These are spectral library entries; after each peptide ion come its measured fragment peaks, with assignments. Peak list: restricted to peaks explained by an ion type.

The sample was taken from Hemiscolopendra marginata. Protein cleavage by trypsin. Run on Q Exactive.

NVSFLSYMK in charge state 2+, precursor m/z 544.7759
84.08	24	immonium K-17
86.10	36	immonium L/I
120.08	9	immonium F
129.10	11	y(1)-18
136.08	10	immonium Y
147.11	7	y(1)
186.12	100	a(2)
214.12	9	b(2)
278.15	7	y(2)
528.24	7	y(4)
875.43	12	y(7)
How sure: 0.99